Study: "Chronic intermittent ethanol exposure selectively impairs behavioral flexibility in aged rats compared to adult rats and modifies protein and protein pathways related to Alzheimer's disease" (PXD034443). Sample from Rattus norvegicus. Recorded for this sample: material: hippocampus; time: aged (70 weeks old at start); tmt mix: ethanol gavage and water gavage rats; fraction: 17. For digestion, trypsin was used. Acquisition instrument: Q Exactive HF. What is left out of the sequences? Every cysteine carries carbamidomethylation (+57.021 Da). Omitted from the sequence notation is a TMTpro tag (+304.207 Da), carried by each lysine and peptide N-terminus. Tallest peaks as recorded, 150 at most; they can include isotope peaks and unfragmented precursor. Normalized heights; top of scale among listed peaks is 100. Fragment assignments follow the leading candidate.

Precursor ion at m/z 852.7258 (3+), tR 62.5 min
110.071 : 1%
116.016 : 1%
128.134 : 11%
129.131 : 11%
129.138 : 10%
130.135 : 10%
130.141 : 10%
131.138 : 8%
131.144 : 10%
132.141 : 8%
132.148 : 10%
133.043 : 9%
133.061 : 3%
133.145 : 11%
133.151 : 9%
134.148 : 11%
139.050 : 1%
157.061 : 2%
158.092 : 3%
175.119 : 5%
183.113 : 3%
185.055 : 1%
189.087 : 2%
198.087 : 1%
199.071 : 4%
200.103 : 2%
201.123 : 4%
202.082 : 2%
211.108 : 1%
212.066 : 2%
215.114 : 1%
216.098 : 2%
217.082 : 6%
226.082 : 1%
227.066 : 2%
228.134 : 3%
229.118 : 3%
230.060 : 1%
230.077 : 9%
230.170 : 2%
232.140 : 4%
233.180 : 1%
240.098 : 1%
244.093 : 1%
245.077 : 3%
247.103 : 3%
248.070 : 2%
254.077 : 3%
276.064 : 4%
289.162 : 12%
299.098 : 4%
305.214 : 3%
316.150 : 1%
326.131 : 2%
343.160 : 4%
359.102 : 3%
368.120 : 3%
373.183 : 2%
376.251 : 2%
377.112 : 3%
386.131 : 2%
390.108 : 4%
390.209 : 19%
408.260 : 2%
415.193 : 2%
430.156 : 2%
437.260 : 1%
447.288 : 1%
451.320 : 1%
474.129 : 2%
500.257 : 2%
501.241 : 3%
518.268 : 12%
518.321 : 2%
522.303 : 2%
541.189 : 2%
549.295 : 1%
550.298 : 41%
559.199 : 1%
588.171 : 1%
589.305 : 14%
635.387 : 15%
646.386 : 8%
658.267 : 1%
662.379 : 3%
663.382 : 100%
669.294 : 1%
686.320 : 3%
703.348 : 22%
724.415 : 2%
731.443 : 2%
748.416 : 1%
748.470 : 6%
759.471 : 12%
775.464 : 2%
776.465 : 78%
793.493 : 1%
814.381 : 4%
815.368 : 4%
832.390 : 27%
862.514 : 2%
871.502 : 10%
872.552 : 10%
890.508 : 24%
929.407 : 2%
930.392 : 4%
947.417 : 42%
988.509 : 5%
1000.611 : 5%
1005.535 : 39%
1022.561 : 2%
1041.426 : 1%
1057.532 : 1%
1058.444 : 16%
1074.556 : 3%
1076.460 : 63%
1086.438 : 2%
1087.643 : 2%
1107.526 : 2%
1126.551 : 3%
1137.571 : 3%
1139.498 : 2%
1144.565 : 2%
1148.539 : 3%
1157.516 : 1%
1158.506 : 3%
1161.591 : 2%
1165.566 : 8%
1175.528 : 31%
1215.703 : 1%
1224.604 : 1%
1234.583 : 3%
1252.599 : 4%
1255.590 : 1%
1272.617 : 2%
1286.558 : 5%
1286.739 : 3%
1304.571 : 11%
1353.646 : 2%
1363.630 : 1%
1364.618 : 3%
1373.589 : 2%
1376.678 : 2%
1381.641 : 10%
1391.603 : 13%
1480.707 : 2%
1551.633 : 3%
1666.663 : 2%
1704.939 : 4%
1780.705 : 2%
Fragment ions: 175.119 [y1 +R], 232.140 [y2 +G], 289.162 [y3 +G], 390.209 [y4 +T], 518.268 [y5 +Q], 589.305 [y6 +A], 703.348 [y7 +N], 832.390 [y8 +E], 947.417 [y9 +D], 1076.460 [y10 +E], 1175.528 [y11 +V], 1304.571 [y12 +E], 1391.603 [y13 +S], 1551.633 [y14 +C], 1666.663 [y15 +D], 1780.705 [y16 +N], 550.298 [b2 +MN], 663.382 [b3 +L], 776.465 [b4 +L], 890.508 [b5 +N], 1005.535 [b6 +D], 1165.566 [b7 +C], 1252.599 [b8 +S], 1381.641 [b9 +E], 1480.707 [b10 +V], 158.092 [y1-NH3], 215.114 [y2-NH3], 373.183 [y4-NH3], 500.257 [y5-H2O], 501.241 [y5-NH3], 686.320 [y7-NH3], 814.381 [y8-H2O], 815.368 [y8-NH3], 929.407 [y9-H2O], 930.392 [y9-NH3], 1058.444 [y10-H2O], 1157.516 [y11-H2O], 1158.506 [y11-NH3], 1286.558 [y12-H2O], 1373.589 [y13-H2O], 988.509 [b6-NH3], 1148.539 [b7-NH3], 1234.583 [b8-H2O], 1363.630 [b9-H2O], 1364.618 [b9-NH3], 408.260 [a1], 522.303 [a2], 635.387 [a3], 748.470 [a4], 862.514 [a5], 1137.571 [a7], 1224.604 [a8], 1353.646 [a9], 189.087 [internal-SE-CO], 198.087 [internal-TGG-H2O], 199.071 [internal-SE-H2O], 200.103 [internal-AQ], 201.123 [internal-EV-CO], 202.082 [internal-ND-CO], 211.108 [internal-EV-H2O], 216.098 [internal-TGG], 217.082 [internal-SE], 226.082 [internal-EN-H2O], 227.066 [internal-ED-H2O], 228.134 [internal-NL], 229.118 [internal-EV], 230.060 [internal-CS-H2O], 230.077 [internal-ND], 244.093 [internal-EN], 245.077 [internal-ED], 248.070 [internal-CS], 276.064 [internal-DC], 316.150 [internal-SEV], 343.160 [internal-LND], 359.102 [internal-CSE-H2O], 377.112 [internal-CSE], 390.108 [internal-NDC], 415.193 [internal-NAQT], 430.156 [internal-DENA], 133.043 [immonium C(cam)], 305.214 [tag ion], 128.134 [tag reporter], 129.131 [tag reporter], 129.138 [tag reporter], 130.135 [tag reporter], 130.141 [tag reporter], 131.138 [tag reporter], 131.144 [tag reporter], 132.141 [tag reporter], 132.148 [tag reporter], 133.145 [tag reporter], 133.151 [tag reporter], 134.148 [tag reporter]
Best hit: MNLLNDCSEVEDENAQTGGR (99%)
Formula: C95[13C]7H167N29[15N]2O41S2
Cleavages seen: 18 of 19
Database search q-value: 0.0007
Source protein: Neurofibromin (Nf1, P97526)
Position in protein: 1113-1132
Neutral mass: 2555.156 Da
Specificity: one end was not made by the enzyme
Order taken from the database: M1-N2